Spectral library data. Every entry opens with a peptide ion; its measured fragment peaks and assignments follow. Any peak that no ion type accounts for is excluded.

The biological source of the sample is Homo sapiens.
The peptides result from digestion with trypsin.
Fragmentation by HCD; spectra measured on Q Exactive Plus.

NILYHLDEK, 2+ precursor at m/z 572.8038
m/z:200.139 int:100 ion:a2; m/z:228.134 int:31 ion:b2; m/z:917.471 int:28 ion:y7; m/z:414.213 int:23 ion:internal LYH; m/z:641.325 int:23 ion:y5;
m/z:804.386 int:21 ion:y6; m/z:129.102 int:20 ion:y1-H2O; m/z:258.144 int:18 ion:y2-H2O; m/z:147.112 int:15 ion:y1; m/z:276.155 int:15 ion:y2;
m/z:504.266 int:14 ion:y4; m/z:110.071 int:14 ion:H immonium; m/z:366.176 int:11 ion:internal HLD; m/z:130.086 int:10 ion:y1-NH3; m/z:301.128 int:9 ion:internal YH;
m/z:341.217 int:9 ion:b3; m/z:529.238 int:8 ion:internal YHLD; m/z:136.075 int:8 ion:Y immonium; m/z:391.181 int:8 ion:y3; m/z:251.149 int:6 ion:internal HL;
m/z:527.297 int:5 ion:internal ILYH; m/z:495.217 int:4 ion:internal HLDE; m/z:623.315 int:4 ion:y5-H2O; m/z:102.054 int:3 ion:E immonium; m/z:899.455 int:3 ion:y7-H2O;
m/z:869.450 int:3 ion:b7; m/z:459.238 int:2 ion:y7^2+
Confidence in the match: confident, 99%

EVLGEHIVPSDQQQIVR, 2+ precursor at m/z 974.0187
m/z:1070.557 int:100 ion:y9; m/z:1169.626 int:44 ion:y10; m/z:665.323 int:32 ion:b6; m/z:778.407 int:28 ion:b7; m/z:877.477 int:24 ion:b8;
m/z:1282.711 int:19 ion:y11; m/z:771.445 int:16 ion:y6; m/z:647.313 int:13 ion:b6-H2O; m/z:110.071 int:11 ion:H immonium; m/z:750.413 int:11 ion:a7;
m/z:175.118 int:10 ion:y1; m/z:965.015 int:9 ion:precursor-H2O^2+; m/z:859.464 int:9 ion:b8-H2O; m/z:637.328 int:8 ion:a6; m/z:760.397 int:8 ion:b7-H2O;
m/z:1419.766 int:7 ion:y12; m/z:437.214 int:6 ion:internal LGEH; m/z:251.150 int:6 ion:internal HI; m/z:710.388 int:6 ion:y12^2+; m/z:229.118 int:6 ion:b2;
m/z:350.218 int:6 ion:internal HIV; m/z:324.128 int:5 ion:internal GEH; m/z:201.123 int:4 ion:a2; m/z:223.155 int:4 ion:internal HI-CO; m/z:849.487 int:4 ion:a8;
m/z:909.487 int:4 ion:y16^2+; m/z:1053.536 int:3 ion:y9-NH3; m/z:300.156 int:3 ion:internal LGE; m/z:267.109 int:3 ion:internal EH; m/z:528.267 int:2 ion:b5;
m/z:1052.541 int:2 ion:y9-H2O; m/z:324.192 int:2 ion:b3-H2O; m/z:1177.588 int:2 ion:b11 isotope; m/z:274.188 int:2 ion:y2; m/z:101.071 int:2 ion:Q immonium;
m/z:1176.586 int:2 ion:b11; m/z:380.192 int:2 ion:internal EHI; m/z:684.295 int:2 ion:internal PSDQQQ
Confidence in the match: confident, 99%

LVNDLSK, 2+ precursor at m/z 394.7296
m/z:185.165 int:100 ion:a2; m/z:576.298 int:75 ion:y5; m/z:234.145 int:67 ion:y2; m/z:147.113 int:39 ion:y1; m/z:129.102 int:31 ion:y1-H2O;
m/z:347.228 int:25 ion:y3; m/z:343.161 int:20 ion:internal NDL; m/z:216.134 int:16 ion:y2-H2O; m/z:329.146 int:16 ion:internal VND; m/z:559.274 int:15 ion:y5-NH3;
m/z:130.086 int:15 ion:y1-NH3; m/z:213.160 int:13 ion:b2; m/z:462.257 int:12 ion:y4; m/z:430.190 int:9 ion:internal NDLS; m/z:558.286 int:5 ion:y5-H2O
Confidence in the match: confident, 99%